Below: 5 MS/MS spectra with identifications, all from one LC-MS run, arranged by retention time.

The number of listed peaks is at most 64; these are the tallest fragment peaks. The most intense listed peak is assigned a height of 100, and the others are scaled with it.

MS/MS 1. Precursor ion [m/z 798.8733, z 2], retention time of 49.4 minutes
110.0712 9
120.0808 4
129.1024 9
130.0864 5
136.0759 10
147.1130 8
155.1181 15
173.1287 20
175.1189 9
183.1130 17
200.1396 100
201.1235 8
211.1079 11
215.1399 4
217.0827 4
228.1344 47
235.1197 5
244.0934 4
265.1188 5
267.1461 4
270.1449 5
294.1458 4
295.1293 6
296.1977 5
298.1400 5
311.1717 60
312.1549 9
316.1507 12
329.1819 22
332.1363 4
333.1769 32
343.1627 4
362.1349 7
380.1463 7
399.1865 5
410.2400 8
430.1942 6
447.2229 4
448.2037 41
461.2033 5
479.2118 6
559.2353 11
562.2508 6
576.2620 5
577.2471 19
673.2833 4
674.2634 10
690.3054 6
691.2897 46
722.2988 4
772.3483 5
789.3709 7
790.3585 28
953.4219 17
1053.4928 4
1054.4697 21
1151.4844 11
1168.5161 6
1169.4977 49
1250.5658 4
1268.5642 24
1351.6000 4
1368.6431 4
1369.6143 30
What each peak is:
147.1130: y1 +K
333.1769: y3 +GE
448.2037: y4 +N[Deamidated]
577.2471: y5 +E
691.2897: y6 +N
790.3585: y7 +V
953.4219: y8 +Y
1054.4697: y9 +T
1169.4977: y10 +D
1268.5642: y11 +V
1369.6143: y12 +T
228.1344: b2 +NL
329.1819: b3 +T
129.1024: y1-H2O
130.0864: y1-NH3
316.1507: y3-NH3
430.1942: y4-H2O
559.2353: y5-H2O
673.2833: y6-H2O
674.2634: y6-NH3
772.3483: y7-H2O
1151.4844: y10-H2O
1250.5658: y11-H2O
1351.6000: y12-H2O
211.1079: b2-NH3
311.1717: b3-H2O
312.1549: b3-NH3
410.2400: b4-H2O
789.3709: b7-H2O
200.1396: a2
173.1287: int(TV-CO)
183.1130: int(TV-H2O)
201.1235: int(TV)
215.1399: int(LT)
217.0827: int(DT)
244.0934: int(NE)
265.1188: int(TY)
343.1627: int(VNE)
362.1349: int(DTY-H2O)
380.1463: int(DTY)
479.2118: int(VDTY)
136.0759: imm Y
Ranking:
1. NLTVDTYVNEN[Deamidated]GEK | 98%

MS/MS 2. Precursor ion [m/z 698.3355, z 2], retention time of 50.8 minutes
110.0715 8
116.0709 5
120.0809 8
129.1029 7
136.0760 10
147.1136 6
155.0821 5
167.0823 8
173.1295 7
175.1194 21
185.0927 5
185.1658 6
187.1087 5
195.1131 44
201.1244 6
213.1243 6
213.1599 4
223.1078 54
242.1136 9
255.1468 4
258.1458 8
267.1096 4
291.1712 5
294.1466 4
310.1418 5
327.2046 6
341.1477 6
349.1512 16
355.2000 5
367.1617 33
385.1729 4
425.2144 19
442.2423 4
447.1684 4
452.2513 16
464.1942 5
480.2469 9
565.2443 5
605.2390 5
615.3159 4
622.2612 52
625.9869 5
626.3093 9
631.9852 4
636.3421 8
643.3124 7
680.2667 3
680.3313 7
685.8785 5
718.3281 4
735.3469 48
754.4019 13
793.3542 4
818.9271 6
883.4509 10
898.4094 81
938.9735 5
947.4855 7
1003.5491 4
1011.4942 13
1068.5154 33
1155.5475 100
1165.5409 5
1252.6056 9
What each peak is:
175.1194: y1 +R
464.1942: y3 +C[Carbamidomethyl]E
565.2443: y4 +T
622.2612: y5 +G
735.3469: y6 +L
898.4094: y7 +Y
1011.4942: y8 +L
1068.5154: y9 +G
1155.5475: y10 +S
1252.6056: y11 +P
385.1729: b4
447.1684: y3-NH3
605.2390: y5-NH3
223.1078: b2-H2O
310.1418: b3-H2O
367.1617: b4-H2O
480.2469: b5-H2O
643.3124: b6-H2O
116.0709: a1
213.1243: a2
167.0823: int(PS-H2O)
185.0927: int(PS)
242.1136: int(PSG)
258.1458: int(SGL)
355.2000: int(PSGL)
136.0760: imm Y
Ranking:
1. [Acetyl]-TPSGLYLGTC[Carbamidomethyl]ER | 99%

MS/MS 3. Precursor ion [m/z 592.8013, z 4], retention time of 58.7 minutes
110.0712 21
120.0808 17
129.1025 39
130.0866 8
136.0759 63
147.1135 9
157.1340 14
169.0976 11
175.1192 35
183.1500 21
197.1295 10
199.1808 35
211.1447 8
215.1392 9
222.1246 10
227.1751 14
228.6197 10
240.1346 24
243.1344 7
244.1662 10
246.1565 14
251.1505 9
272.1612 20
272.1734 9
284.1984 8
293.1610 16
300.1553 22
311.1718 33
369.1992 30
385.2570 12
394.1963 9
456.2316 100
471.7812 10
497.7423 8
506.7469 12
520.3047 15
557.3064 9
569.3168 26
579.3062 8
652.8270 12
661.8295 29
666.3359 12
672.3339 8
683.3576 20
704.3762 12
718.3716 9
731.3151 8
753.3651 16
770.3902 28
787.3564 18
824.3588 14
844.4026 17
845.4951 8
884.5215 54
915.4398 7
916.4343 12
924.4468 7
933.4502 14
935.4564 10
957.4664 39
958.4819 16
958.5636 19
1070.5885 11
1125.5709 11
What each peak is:
175.1192: y1 +R
369.1992: y3 +GH
456.2316: y4 +S
228.6197: y4(2+)
569.3168: y5 +L
683.3576: y6 +N
770.3902: y7 +S
933.4502: y8 +Y
924.4468: y17(2+)
240.1346: b2 +[Gln->pyro-Glu]-QK
311.1718: b3 +A
661.8295: b13(2+)
718.3716: b14(2+) +L
666.3359: y6-NH3
753.3651: y7-NH3
915.4398: y8-H2O
916.4343: y8-NH3
222.1246: b2-H2O
293.1610: b3-H2O
652.8270: b13-H2O(2+)
169.0976: int(AP)
183.1500: int(PL-CO)
211.1447: int(PL)
272.1612: int(LAS)
110.0712: imm H
120.0808: imm F
136.0759: imm Y
Ranking:
1. [Gln->pyro-Glu]-QKAPLASFNHSSALYSNLSGHR | 99%

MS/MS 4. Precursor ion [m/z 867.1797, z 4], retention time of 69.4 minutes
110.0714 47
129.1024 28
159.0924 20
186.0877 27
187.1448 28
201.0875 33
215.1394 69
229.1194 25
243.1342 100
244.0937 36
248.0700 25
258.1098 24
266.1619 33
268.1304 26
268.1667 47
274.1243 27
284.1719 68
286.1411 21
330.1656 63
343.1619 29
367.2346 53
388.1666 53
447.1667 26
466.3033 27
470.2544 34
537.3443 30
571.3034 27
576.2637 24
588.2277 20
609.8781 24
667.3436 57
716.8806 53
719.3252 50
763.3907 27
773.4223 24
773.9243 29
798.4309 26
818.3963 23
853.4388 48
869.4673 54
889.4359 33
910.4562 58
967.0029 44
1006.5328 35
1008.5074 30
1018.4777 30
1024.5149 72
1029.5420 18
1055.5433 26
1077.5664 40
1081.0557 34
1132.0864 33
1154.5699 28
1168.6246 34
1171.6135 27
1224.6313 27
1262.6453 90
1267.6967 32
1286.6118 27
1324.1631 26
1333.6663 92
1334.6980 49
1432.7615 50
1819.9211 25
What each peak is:
284.1719: y2 +HK
470.2544: y3 +W
571.3034: y4 +T
798.4309: y6 +QV
869.4673: y7 +A
1006.5328: y8 +H
1077.5664: y9 +A
1262.6453: y11 +GQ
1333.6663: y12 +A
667.3436: y12(2+)
1432.7615: y13 +V
716.8806: y13(2+)
773.4223: y14(2+) +L
853.4388: y15(2+) +C[Carbamidomethyl]
1819.9211: y16 +N
910.4562: y16(2+)
967.0029: y17(2+) +L
1024.5149: y18(2+) +D
1081.0557: y19(2+) +L
1324.1631: y24(2+)
243.1342: b2 +IE
330.1656: b3 +S
719.3252: b7
818.3963: b8 +V
889.4359: b9 +A
1018.4777: b10 +E
129.1024: y1-H2O
266.1619: y2-H2O
1286.6118: b13-H2O
215.1394: a2
186.0877: int(GQ)
201.0875: int(AE)
229.1194: int(LD)
258.1098: int(AEG)
274.1243: int(C[Carbamidomethyl]L)
343.1619: int(DLN)
388.1666: int(LNC[Carbamidomethyl])
110.0714: imm H
159.0924: imm W
773.9243: y14(2+)+i
Ranking:
1. IESSSSQVAEGQTLDLNC[Carbamidomethyl]LVAGQAHAQVTWHK with an M+1 precursor | 90%

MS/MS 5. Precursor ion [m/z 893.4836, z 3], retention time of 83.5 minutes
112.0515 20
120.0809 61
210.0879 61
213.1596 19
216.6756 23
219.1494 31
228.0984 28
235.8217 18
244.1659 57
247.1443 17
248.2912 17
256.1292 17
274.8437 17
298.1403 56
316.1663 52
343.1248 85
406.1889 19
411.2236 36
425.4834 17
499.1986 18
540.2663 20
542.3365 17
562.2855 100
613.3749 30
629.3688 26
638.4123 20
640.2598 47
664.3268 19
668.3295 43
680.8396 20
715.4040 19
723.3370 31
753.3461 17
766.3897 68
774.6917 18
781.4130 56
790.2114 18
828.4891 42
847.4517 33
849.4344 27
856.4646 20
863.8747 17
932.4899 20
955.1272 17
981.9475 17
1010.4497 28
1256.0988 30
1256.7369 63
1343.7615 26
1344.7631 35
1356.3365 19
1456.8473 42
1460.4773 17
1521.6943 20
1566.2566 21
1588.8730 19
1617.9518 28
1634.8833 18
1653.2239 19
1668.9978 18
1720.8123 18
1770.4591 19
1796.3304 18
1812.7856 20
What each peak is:
244.1659: y2 +PK
715.4040: y7
828.4891: y8 +L
1256.7369: y12
1343.7615: y13 +S
1456.8473: y14 +L
1668.9978: y16 +IV
228.0984: b2 +[Acetyl]-NA
343.1248: b3 +D
640.2598: b6 +PAE
753.3461: b7 +L
1010.4497: b9 +EQ
210.0879: b2-H2O
256.1292: int(SPA)
298.1403: int(PAE)
316.1663: int(PAF)
411.2236: int(PAEL)
540.2663: int(PAELE)
542.3365: int(PAFIL)
613.3749: int(PAFILA)
668.3295: int(PAELEQ)
120.0809: imm F
1344.7631: y13+i
Ranking:
1. [Acetyl]-NADPAELEQIVLSPAFILAAESLPK | 90%

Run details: The material is from Homo sapiens. Sample conditions: clinical group: histologically normal; time: adult; material: prostate; extract: SDS-PAGE gel protein fractionation; method: gel fractionation, LTQ Orbitrap Elite; fraction: 03. Proteins were digested with trypsin. Frag. method: HCD.